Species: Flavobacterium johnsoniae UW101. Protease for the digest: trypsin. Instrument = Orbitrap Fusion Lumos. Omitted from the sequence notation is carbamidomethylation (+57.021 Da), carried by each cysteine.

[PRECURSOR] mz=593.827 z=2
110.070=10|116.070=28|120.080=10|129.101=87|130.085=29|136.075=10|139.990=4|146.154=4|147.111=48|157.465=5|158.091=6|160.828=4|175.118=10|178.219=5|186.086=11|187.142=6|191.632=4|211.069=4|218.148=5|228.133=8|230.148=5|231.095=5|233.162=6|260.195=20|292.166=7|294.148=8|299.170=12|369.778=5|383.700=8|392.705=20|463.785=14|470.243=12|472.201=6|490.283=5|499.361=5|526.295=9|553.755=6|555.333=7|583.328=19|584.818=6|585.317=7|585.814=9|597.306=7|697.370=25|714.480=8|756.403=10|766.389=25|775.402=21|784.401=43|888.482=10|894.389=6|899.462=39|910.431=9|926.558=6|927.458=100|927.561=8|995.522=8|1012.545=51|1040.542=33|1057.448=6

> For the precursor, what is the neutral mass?
1185.639 Da, i.e. (m/z − 1.00728) × 2.

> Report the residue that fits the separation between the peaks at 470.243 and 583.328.
Gap 113.085: leucine or isoleucine (L/I), residue mass 113.084.

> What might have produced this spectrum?
RANQINSE(+14.02)IK
P(correct): 90%

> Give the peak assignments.
y1-H2O: 129.101
y1-NH3: 130.085
y1: 147.111
int. AN-CO: 158.091
int. AN: 186.086
int. IN: 228.133
int. SE(+14.02): 231.095
y2: 260.195
b5++: 292.166
b7-H2O++: 383.700
b7++: 392.705
b4: 470.243
y4: 490.283
a5: 555.333
b5: 583.328
parent-H2O++: 584.818
parent-NH3++: 585.317
parent-NH3++ isotope: 585.814
b6: 697.370
a7: 756.403
b7-H2O: 766.389
b7: 784.401
a8: 899.462
b8-NH3: 910.431
b8: 927.458
a9: 1012.545
b9: 1040.542

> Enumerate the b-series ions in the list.
b4, b5, b6, b7, b8 and b9.